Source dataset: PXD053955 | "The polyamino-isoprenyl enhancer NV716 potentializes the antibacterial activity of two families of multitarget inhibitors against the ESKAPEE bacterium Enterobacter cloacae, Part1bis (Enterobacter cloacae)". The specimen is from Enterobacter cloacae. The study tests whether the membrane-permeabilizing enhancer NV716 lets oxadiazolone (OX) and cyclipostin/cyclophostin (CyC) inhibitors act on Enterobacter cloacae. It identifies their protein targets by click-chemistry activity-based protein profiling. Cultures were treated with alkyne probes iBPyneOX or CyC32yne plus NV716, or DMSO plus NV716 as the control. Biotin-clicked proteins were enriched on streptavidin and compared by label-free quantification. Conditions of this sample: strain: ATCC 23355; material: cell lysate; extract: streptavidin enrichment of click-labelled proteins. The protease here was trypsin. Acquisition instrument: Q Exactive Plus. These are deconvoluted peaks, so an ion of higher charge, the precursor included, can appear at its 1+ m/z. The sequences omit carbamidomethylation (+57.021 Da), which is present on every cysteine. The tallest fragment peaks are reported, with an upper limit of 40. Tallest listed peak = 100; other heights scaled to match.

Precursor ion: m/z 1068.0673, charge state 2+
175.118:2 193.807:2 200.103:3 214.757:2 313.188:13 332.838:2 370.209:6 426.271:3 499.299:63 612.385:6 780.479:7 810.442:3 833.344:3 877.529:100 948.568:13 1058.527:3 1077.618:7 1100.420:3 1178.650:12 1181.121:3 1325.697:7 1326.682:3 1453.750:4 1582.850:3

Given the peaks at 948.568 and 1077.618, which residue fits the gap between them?
Gap: 129.050 | Match: glutamate (E) | Residue mass: 129.043

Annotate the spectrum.
175.118 -> y1+ | 200.103 -> int. AQ | 313.188 -> b3+ | 370.209 -> int. QLQ | 426.271 -> b4+ | 499.299 -> y4+ | 612.385 -> y5+ | 780.479 -> y7+ | 810.442 -> b7+ | 877.529 -> y8+ | 948.568 -> y9+ | 1058.527 -> b9+ | 1077.618 -> y10+ | 1178.650 -> y11+ | 1325.697 -> y12+ | 1453.750 -> y13+

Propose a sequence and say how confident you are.
IAQLQQQM[+15.9949]TEAPPALPVQR (99%)

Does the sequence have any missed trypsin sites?
Missed sites: 0.

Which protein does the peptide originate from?
Anthranilate synthase component 1 (trpE, A0A144SM94), residues 212 to 230; number of other genes with the same peptide: 3.

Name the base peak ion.
m/z 877.529: y8+, the last 8 residues (PPALPVQR), charge 1+.

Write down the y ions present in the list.
y1, y4, y5, y7, y8, y9, y10, y11, y12 and y13.